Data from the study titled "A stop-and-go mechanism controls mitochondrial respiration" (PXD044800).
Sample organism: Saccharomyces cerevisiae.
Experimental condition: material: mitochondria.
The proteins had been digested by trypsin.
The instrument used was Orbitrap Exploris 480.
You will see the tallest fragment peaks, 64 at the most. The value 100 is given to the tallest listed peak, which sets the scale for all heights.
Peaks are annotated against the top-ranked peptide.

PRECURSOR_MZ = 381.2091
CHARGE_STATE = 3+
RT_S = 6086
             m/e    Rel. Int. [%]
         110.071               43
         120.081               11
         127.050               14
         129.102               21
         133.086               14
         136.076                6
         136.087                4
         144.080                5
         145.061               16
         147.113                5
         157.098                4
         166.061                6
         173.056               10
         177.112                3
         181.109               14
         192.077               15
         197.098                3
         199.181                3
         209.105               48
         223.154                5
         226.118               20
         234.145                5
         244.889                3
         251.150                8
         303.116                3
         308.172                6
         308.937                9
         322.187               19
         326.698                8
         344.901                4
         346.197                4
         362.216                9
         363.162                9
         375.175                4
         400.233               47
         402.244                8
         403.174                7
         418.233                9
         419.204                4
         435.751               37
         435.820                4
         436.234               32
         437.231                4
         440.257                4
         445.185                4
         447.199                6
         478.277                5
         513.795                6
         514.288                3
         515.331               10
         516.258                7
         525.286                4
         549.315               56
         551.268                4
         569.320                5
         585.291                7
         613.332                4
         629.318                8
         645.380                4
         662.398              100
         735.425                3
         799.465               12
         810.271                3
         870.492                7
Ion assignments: y2 +RF 322.187, y3 +N 436.234, y4 +L 549.315, y5 +L 662.398, y6 +H 799.465, y6++ 400.233, y7 +A 870.492, y7++ 435.751, y9++ +GV 513.795, b2 +DG 173.056, y3-NH3 419.204, a2 145.061, GV-CO internal 129.102, GV internal 157.098, AH-CO internal 181.109, AH internal 209.105, HL-CO internal 223.154, HL internal 251.150, VAH internal 308.172, HLLN internal 478.277, imm(H) 110.071, imm(F) 120.081
Top hit: DGVAHLLNRF
Estimated confidence: 99%
Calculated mass: 1140.6040 Da
Mass error: +1.3 ppm
Share of listed intensity explained: 66%
Organism: Saccharomyces cerevisiae
Observed mass: 1140.605 Da
Residues the ladder does not order: R9-F10